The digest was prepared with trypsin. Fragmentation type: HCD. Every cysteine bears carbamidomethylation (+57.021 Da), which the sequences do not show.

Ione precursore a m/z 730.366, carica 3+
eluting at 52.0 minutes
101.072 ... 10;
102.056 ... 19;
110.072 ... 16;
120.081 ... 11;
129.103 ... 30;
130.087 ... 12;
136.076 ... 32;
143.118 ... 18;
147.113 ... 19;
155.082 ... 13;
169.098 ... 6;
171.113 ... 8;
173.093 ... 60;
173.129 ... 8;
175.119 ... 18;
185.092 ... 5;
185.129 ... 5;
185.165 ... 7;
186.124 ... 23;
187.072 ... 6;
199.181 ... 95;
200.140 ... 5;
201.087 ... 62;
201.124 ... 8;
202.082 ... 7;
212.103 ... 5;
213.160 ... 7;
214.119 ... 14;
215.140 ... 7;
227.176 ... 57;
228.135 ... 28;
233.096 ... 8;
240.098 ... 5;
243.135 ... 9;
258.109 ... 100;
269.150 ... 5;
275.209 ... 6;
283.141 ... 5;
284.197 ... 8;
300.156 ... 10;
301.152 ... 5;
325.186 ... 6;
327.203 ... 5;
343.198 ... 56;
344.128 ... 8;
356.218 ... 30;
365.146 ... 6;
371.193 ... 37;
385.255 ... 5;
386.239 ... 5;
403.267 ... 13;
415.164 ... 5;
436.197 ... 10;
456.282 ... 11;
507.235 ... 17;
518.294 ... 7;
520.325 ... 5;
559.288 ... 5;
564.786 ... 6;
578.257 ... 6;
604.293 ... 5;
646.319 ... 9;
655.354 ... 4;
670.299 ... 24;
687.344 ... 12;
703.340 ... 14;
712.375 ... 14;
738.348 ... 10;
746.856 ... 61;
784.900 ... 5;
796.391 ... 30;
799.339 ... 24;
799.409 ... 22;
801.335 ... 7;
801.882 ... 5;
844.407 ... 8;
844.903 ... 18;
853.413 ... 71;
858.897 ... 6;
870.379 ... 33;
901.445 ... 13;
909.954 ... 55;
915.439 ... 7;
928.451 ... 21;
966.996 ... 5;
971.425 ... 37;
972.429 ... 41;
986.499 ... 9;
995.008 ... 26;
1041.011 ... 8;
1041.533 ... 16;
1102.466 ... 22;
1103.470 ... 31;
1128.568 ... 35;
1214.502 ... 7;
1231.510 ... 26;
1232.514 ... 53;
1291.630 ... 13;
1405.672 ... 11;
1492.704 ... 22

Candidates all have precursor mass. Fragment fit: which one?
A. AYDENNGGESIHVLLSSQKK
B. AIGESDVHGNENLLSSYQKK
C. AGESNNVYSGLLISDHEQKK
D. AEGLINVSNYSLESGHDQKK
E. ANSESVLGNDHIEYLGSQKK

D, peptide AEGLINVSNYSLESGHDQKK. Totals of matched b and y ions: 4 for A, 6 for B, 5 for C, 24 for D and 3 for E.

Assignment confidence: high
Matched peaks: 101.072 immonium Q | 102.056 immonium E | 110.072 immonium H | 129.103 y1-18 | 130.087 y1-17 | 136.076 immonium Y | 143.118 int GL-28 | 147.113 y1 | 171.113 int GL | 173.093 a2 | 173.129 int SL-28 | 186.124 int NV-28 | 187.072 int EG | 200.140 int IN-28 | 201.087 b2 | 201.124 int SL | 202.082 int SN | 214.119 int NV | 215.140 int LE-28 | 228.135 int IN | 240.098 b3-18 | 243.135 int LE | 258.109 b3 | 275.209 y2 | 283.141 int NVS-18 | 284.197 int GLI | 300.156 int EGL | 301.152 int NVS | 327.203 int INV | 343.198 a4 | 365.146 int SNY | 371.193 b4 | 385.255 y3-18 | 386.239 y3-17 | 403.267 y3 | 518.294 y4 | 564.786 y10(2+) | 646.319 y11(2+) | 655.354 y5 | 703.340 y12(2+) | 712.375 y6 | 738.348 y13-17(2+) | 746.856 y13(2+) | 796.391 y14(2+) | 799.409 y7 | 844.407 y15-18(2+) | 844.903 y15-17(2+) | 853.413 y15(2+) | 901.445 y16-17(2+) | 909.954 y16(2+) | 928.451 y8 | 986.499 y18-17(2+) | 995.008 y18(2+) | 1041.533 y9 | 1128.568 y10 | 1291.630 y11 | 1405.672 y12 | 1492.704 y13
Probably mixed in: LIEMTAEYACTR, charge 2, m/z 729.34; its peaks: 175.119 y1 | 227.176 b2 | 356.218 b3 | 436.197 y3 | 507.235 y4 | 670.299 y5 | 799.339 y6 | 870.379 y7 | 971.425 y8 | 1102.466 y9 | 1231.510 y10